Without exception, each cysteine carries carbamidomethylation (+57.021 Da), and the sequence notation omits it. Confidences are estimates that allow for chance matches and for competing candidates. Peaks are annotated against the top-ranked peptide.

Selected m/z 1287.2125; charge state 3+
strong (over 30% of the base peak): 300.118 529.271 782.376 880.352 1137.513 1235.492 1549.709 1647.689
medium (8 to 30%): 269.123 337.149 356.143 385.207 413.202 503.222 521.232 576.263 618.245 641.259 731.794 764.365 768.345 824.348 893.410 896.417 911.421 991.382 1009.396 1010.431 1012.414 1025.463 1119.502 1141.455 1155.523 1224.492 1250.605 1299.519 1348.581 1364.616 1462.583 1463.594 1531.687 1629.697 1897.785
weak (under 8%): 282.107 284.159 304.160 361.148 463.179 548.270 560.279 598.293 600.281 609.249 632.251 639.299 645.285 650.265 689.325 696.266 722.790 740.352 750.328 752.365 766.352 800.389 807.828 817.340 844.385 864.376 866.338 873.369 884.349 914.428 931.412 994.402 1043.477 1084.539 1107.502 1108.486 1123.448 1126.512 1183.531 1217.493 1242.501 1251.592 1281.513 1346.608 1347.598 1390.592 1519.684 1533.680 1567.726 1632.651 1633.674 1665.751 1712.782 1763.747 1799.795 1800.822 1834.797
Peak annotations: {"y2 +ER": 304.160, "y4 +PQ": 529.271, "y5 +S(ph)": 696.266, "y7 +PS": 880.352, "y8 +E": 1009.396, "y10 +PE": 1235.492, "y10 2+": 618.245, "y11 +L": 1348.581, "y12 +D": 1463.594, "y14 +PS": 1647.689, "y14 2+": 824.348, "y16 +SY": 1897.785, "b8": 884.349, "b9 +Q": 1012.414, "b10 +E": 1141.455, "b11 +T": 1242.501, "b12 +G": 1299.519, "b13 +Y": 1462.583, "b16 +STL": 1763.747, "b17 +A": 1834.797, "y5-H3PO4": 598.293, "y7-H3PO4": 782.376, "y8-H3PO4": 911.421, "y8-H2O": 991.382, "y10-H3PO4": 1137.513, "y10-H2O": 1217.493, "y10-H2O 2+": 609.249, "y11-H3PO4": 1250.605, "y14-H3PO4": 1549.709, "y14-H2O": 1629.697, "y15-H3PO4": 1712.782, "y16-H3PO4": 1799.795, "b3-H2O": 337.149, "b5-H3PO4": 521.232, "b8-H2O": 866.338, "b9-H3PO4": 914.428, "b9-H2O": 994.402, "b10-H3PO4": 1043.477, "b10-H2O": 1123.448, "b11-H2O": 1224.492, "b13-H3PO4": 1364.616, "b15-H2O": 1632.651, "b16-H3PO4": 1665.751, "internal PSD-H2O": 282.107, "internal PSD": 300.118, "internal PEE": 356.143, "internal PSDL": 413.202, "internal YPSD": 463.179, "internal PSDLPE": 639.299}
Top hit: EPQPS(ph)PPAQETGYSTLAQSYPSDLPEEPSS(ph)PQER
Certainty: firm, 98%
Mods: phosphorylation on S5 and phosphorylation on S30 | Molecular formula: C159H241N41O67P2 | Precursor mass error: -0.8 ppm | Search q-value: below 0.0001

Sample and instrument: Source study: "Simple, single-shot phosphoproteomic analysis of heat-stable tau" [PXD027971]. The study's record names Macaca mulatta and Rattus norvegicus. Sample conditions: material: dorsolateral prefrontal cortex; time: 28.6 years of age; age group: aged; extract: heat-stable fraction, TiO2 phosphopeptide enrichment. Digestion: trypsin. The instrument was Q Exactive.